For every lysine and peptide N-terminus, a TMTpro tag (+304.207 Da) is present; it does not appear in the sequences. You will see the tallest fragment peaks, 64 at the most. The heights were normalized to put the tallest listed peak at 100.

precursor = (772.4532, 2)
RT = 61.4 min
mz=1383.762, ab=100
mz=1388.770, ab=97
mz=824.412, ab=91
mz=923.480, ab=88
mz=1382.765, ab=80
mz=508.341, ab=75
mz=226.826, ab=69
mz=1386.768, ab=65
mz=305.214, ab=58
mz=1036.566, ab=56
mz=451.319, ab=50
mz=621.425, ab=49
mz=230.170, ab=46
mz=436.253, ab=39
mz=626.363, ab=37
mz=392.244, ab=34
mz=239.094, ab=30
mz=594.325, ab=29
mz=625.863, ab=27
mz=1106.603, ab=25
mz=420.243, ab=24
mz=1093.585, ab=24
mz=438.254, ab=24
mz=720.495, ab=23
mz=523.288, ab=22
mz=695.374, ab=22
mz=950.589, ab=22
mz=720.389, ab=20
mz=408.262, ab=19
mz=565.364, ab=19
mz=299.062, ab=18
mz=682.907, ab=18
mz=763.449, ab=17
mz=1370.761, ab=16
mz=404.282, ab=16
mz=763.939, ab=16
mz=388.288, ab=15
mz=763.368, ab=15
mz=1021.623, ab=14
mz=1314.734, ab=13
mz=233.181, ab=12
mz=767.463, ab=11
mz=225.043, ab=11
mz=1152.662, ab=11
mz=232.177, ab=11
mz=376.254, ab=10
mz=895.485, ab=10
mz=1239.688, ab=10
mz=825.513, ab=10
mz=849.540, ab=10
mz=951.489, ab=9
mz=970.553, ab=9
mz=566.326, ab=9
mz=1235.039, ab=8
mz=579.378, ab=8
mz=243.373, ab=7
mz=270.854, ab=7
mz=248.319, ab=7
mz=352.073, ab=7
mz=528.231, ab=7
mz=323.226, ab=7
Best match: SMATEVIGK
P(correct): 99%
Not ruled out: none close
Mods: only the fixed ones
Molecular formula: C55[13C]14H120N12[15N]4O20S
Calculated monoisotopic mass: 1542.8937 Da
Precursor error: -1.2 ppm
Intensity explained: 43%
Cleavages seen: 8 of 8
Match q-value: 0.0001
Organism: Bdellovibrio bacteriovorus
Precursor neutral mass: 1542.892 Da
Peak identities: 824.412 = b5, 923.480 = b6, 508.341 = y2, 305.214 = intact tag, 1036.566 = b7, 451.319 = y1, 621.425 = y3, 392.244 = b1, 594.325 = b3, 1093.585 = b8, 720.495 = y4, 523.288 = b2, 695.374 = b4, 950.589 = y6, 763.449 = parent-H2O(2+), 763.939 = parent-NH3(2+), 1021.623 = y7, 1152.662 = y8, 895.485 = a6, 849.540 = y5, 566.326 = a3

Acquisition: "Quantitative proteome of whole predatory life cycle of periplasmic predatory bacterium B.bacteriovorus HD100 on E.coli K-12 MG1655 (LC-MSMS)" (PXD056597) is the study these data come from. The sample was obtained from Bdellovibrio bacteriovorus HD100. Proteins were digested with trypsin. Note that the instrument was Orbitrap Fusion Lumos.